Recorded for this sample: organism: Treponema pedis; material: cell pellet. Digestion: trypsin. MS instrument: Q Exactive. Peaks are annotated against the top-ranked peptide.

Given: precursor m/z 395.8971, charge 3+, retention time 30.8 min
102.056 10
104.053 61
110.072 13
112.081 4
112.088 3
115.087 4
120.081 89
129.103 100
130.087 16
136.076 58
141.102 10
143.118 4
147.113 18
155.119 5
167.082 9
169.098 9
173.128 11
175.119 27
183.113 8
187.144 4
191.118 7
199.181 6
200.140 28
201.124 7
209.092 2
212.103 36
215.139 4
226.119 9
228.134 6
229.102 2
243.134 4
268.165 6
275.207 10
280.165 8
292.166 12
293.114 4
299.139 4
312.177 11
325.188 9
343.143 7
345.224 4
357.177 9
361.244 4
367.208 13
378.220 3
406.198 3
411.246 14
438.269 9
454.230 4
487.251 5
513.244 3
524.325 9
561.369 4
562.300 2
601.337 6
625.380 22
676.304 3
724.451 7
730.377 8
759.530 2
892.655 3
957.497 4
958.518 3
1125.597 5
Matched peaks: 175.119 y1 +R, 312.177 y2 +H, 411.246 y3 +V, 524.325 y4 +I, 625.380 y5 +T, 724.451 y6 +V, 191.118 a2, 110.072 immonium H, 112.088 immonium R-NH3, 120.081 immonium F
Putative peptide: FADKVTIVHR
Match probability: 99%
Runners-up: nothing close
Molecular formula: C54H88N16O14; Calculated monoisotopic mass: 1184.6666 Da; Error: +2.4 ppm; Protein: Thioredoxin reductase (trxB, S6A3N3); Protein positions: 169-178; Precursor neutral mass: 1184.669 Da
Looks chimeric with: MPNIEYYKK, charge 3, m/z 395.87; its peaks: 147.113 y1, 229.102 b2, 275.207 y2, 343.143 b3, 438.269 y3, 601.337 y4, 730.377 y5